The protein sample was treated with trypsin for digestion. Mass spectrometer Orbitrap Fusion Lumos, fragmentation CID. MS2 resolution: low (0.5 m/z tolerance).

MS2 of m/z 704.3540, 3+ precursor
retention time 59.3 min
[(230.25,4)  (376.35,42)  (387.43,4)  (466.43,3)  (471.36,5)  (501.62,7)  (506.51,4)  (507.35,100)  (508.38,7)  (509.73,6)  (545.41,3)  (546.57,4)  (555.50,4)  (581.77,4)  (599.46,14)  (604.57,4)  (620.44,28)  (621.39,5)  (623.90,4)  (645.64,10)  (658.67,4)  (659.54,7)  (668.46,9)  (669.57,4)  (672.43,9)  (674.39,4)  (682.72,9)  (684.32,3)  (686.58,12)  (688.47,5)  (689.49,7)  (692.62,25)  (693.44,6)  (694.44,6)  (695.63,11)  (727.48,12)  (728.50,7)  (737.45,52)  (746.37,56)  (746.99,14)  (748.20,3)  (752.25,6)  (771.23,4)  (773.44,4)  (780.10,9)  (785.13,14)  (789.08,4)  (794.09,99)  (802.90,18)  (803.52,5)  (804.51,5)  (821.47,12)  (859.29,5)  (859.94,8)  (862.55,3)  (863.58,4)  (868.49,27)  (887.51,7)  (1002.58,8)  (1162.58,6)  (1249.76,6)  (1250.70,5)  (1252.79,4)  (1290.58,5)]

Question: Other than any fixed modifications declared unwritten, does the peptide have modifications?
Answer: Yes. To report: a TMT 6/10/11-plex tag on the N-terminus, carbamidomethylation on C5, carbamidomethylation on C7 and a TMT 6/10/11-plex tag on K13.

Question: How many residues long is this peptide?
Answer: A total of 13 residues.

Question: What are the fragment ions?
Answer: 376.35 is y1 | 507.35 is y2 | 620.44 is y3 | 555.50 is y7(2+) | 692.62 is y9(2+) | 471.36 is b2 | 599.46 is b3 | 727.48 is b4 | 887.51 is b5 | 1002.58 is b6 | 1162.58 is b7 | 581.77 is b7(2+) | 1290.58 is b8 | 645.64 is b8(2+) | 746.37 is b10(2+) | 802.90 is b11(2+) | 689.49 is y4-H2O | 803.52 is y5-H2O | 737.45 is b10-H2O(2+) | 794.09 is b11-H2O(2+) | 868.49 is b12(2+) or y12-H2O(2+) | 508.38 is y2 M+1 | 621.39 is y3 M+1 | 728.50 is b4 M+1

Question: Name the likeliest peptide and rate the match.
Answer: (+229.16)-QLQQC(+57.02)DC(+57.02)QNSLMK(+229.16)
Confidence: 99%
Also possible: -

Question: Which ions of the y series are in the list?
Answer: y1, y2, y3, y7 and y9.

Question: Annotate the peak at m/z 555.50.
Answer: That's y7(2+) at m/z 555.50, in other words the last 7 residues (CQNSLMK), charge 2+.

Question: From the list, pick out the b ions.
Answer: b2, b3, b4, b5, b6, b7, b8, b10 and b11.

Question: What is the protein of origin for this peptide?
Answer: Dedicator of cytokinesis protein 10 (DOCK10, Q96BY6), residues 1504 to 1516.